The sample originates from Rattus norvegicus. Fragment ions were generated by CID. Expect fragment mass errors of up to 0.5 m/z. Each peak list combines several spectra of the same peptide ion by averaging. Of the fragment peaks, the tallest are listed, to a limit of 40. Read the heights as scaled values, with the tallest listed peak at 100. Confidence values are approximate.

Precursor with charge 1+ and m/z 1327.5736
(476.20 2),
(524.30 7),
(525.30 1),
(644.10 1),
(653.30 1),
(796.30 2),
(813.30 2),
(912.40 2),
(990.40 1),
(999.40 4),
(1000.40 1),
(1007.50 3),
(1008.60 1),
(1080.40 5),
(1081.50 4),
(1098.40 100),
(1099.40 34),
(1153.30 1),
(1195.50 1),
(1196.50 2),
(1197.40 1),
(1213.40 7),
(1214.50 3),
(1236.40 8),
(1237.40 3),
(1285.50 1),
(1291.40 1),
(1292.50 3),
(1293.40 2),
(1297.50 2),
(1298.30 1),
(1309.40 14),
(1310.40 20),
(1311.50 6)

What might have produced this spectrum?
GGDVSVC(cam)EWYR (confidence 99%)

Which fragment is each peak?
999.40	y7+
1000.40	y7+ 13C
1098.40	y8+
1099.40	y8+ 13C
1213.40	y9+
1214.50	y9+ 13C
1309.40	precursor-H2O+
1310.40	precursor-NH3+

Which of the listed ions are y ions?
y7, y8 and y9.

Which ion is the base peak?
The ion y8+ gives the peak at m/z 1098.40; it corresponds to the last 8 residues (VSVCEWYR), charge 1+.